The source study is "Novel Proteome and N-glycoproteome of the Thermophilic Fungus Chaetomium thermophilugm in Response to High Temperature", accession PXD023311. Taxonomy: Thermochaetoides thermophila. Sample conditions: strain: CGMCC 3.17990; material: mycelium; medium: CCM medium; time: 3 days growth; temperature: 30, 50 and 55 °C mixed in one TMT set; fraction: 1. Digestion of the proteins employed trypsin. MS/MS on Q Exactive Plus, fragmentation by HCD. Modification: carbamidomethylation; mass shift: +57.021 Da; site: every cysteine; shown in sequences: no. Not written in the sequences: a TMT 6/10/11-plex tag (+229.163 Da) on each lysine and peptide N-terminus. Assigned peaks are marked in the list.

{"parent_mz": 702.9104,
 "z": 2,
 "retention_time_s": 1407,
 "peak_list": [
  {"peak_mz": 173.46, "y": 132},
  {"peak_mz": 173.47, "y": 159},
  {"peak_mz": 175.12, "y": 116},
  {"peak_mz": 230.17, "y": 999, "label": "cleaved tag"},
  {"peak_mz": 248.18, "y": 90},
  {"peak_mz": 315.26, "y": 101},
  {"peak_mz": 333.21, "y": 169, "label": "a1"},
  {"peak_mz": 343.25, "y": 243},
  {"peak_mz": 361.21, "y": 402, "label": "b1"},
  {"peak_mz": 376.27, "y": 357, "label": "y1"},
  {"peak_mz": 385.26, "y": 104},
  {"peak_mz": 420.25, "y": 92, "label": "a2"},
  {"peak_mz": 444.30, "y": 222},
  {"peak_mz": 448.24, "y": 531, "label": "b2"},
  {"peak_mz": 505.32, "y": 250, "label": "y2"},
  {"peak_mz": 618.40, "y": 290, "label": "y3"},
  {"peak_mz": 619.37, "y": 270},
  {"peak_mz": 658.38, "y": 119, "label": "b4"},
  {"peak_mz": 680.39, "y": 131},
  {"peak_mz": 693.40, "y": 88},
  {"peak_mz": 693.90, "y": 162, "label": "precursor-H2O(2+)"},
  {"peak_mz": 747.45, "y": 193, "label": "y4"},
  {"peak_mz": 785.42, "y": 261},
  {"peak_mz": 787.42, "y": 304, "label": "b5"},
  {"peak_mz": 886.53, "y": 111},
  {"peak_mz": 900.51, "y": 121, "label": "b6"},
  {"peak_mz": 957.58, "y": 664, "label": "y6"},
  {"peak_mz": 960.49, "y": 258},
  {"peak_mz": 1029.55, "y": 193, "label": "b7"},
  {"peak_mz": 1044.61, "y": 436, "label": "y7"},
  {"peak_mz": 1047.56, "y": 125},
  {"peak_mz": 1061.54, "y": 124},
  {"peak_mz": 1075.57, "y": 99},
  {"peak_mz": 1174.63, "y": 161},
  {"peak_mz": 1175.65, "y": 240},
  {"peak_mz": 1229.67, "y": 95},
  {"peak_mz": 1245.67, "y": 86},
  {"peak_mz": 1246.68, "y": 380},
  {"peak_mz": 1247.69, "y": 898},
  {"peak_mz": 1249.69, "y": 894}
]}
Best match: MSPLEIEK - very strong
Molecular formula: C57[13C]8H111N11[15N]2O18S
Calculated mass: 1403.8100 Da
Precursor mass error: -2.7 ppm
Protein's organism: Chaetomium thermophilum
Observed mass: 1403.806 Da